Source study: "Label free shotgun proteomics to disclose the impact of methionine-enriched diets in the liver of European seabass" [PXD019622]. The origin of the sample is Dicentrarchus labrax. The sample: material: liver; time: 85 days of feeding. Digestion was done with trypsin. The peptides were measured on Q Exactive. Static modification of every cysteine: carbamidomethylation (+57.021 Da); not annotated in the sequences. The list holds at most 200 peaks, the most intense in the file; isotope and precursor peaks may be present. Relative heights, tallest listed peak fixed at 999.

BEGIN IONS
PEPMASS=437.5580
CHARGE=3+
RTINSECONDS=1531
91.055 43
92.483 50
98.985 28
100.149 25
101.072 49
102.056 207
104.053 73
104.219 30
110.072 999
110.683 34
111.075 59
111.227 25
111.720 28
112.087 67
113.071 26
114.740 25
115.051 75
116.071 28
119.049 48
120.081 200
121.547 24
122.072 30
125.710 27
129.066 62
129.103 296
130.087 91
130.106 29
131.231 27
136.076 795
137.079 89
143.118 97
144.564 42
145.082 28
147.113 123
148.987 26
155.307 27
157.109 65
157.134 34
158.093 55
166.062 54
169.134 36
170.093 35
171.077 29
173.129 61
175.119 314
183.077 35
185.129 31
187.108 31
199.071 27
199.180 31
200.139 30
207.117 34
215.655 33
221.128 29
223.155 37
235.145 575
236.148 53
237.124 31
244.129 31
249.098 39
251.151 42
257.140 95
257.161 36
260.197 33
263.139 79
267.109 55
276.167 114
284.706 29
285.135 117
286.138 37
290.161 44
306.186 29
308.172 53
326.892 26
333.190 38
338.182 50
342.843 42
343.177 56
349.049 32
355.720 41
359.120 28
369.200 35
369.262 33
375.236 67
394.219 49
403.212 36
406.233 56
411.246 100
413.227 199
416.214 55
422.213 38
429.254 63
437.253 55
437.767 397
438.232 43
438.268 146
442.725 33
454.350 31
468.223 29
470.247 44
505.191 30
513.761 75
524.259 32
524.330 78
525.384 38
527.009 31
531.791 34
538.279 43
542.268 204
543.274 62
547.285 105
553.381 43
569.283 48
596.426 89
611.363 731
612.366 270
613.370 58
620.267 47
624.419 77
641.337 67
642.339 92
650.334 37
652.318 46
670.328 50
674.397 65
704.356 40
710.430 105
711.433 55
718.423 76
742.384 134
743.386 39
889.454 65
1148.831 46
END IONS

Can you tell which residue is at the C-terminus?
Arginine [R].

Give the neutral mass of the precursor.
In daltons, 1309.652, from (m/z − 1.00728) × 3.

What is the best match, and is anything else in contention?
  GGGIHFTVEHTR | 99%

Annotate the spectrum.
175.119 -> y1; 276.167 -> y2; 413.227 -> y3; 207.117 -> y3^2; 542.268 -> y4; 641.337 -> y5; 742.384 -> y6; 889.454 -> y7; 513.761 -> y8^2; 115.051 -> b2; 422.213 -> b5; 569.283 -> b6; 670.328 -> b7; 157.109 -> y1-18; 158.093 -> y1-17; 524.259 -> y4-18; 652.318 -> b7-18; 394.219 -> a5; 642.339 -> a7; 308.172 -> internal GIH; 102.056 -> E immonium; 110.072 -> H immonium; 112.087 -> R-17 immonium; 120.081 -> F immonium; 111.075 -> H immonium iso1; 543.274 -> y4 iso1; 743.386 -> y6 iso1

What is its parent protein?
Probable imidazolonepropionase (amdhd1, A0A8P4KDE5), residues 116 to 127.

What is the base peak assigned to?
Peak at m/z 110.072, assigned H immonium: the immonium ion of histidine.